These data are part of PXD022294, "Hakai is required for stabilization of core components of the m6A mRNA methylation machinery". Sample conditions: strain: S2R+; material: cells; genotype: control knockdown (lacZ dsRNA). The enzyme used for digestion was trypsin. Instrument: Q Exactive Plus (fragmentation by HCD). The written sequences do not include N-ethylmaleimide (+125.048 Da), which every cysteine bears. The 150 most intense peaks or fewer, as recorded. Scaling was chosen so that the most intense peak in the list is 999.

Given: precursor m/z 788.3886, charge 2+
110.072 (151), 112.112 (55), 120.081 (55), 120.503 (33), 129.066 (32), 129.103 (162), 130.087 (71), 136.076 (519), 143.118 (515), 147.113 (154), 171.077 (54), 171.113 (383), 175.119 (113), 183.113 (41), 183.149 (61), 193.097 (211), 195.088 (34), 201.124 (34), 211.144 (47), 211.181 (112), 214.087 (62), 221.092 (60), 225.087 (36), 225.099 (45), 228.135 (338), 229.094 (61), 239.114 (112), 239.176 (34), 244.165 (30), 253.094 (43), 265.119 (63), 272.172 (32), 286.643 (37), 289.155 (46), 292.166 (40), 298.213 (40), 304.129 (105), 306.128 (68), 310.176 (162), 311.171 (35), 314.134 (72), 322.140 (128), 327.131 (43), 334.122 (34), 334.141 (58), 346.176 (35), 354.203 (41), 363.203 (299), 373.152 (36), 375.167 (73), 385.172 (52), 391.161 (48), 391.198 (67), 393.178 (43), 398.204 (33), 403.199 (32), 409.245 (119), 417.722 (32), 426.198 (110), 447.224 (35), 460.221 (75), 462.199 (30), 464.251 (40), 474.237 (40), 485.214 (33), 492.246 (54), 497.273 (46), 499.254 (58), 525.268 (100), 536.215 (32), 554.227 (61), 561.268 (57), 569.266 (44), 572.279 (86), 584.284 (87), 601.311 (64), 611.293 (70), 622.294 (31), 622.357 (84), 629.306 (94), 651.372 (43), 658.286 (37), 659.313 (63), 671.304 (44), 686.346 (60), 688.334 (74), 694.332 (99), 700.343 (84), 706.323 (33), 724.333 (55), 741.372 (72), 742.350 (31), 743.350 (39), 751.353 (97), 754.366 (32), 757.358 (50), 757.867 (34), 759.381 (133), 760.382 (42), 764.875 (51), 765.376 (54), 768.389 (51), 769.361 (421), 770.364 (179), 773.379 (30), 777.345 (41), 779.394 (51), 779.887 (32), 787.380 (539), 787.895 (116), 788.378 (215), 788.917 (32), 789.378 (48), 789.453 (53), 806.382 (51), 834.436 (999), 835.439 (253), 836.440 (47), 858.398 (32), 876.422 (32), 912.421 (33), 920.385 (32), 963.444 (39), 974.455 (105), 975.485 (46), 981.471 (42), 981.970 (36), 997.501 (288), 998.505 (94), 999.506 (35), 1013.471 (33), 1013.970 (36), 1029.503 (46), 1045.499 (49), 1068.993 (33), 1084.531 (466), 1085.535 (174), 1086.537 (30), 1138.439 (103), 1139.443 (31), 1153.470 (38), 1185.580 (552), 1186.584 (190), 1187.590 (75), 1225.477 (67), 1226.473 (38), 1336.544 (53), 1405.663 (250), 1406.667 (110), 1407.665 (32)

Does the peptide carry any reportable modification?
No.

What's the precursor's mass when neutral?
The neutral mass is 1574.763 Da, from (m/z − 1.00728) × 2.

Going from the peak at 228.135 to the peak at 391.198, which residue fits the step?
The separation is 163.063, consistent with tyrosine (Y) at residue mass 163.063.

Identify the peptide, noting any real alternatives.
AVGYTSYPDNVVYK - 99%

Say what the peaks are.
- 129.103: y1-H2O
- 130.087: y1-NH3
- 136.076: imm. Y
- 143.118: a2
- 147.113: y1
- 171.113: b2
- 193.097: int. GY-CO
- 221.092: int. GY
- 228.135: b3
- 265.119: int. YT
- 292.166: y2-H2O
- 304.129: int. GYT-H2O
- 310.176: y2
- 322.140: int. GYT
- 327.131: int. PDN
- 363.203: a4
- 391.198: b4
- 409.245: y3
- 417.722: y7 2+
- 426.198: int. PDNV
- 464.251: a5
- 474.237: b5-H2O
- 492.246: b5
- 499.254: y8 2+
- 525.268: int. PDNVV
- 561.268: b6-H2O
- 584.284: y10-H2O 2+
- 622.357: y5
- 688.334: int. PDNVVY
- 694.332: y12-H2O 2+
- 724.333: b7-H2O
- 834.436: y7
- 835.439: y7 isotope
- 836.440: y7 2nd isotope
- 997.501: y8
- 998.505: y8 isotope
- 999.506: y8 2nd isotope
- 1084.531: y9
- 1085.535: y9 isotope
- 1086.537: y9 2nd isotope
- 1185.580: y10
- 1186.584: y10 isotope
- 1187.590: y10 2nd isotope
- 1405.663: y12
- 1406.667: y12 isotope
- 1407.665: y12 2nd isotope

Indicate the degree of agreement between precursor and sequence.
The m/z should be 788.3881 in theory, so the error is +0.6 ppm.

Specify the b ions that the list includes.
b2, b3, b4 and b5.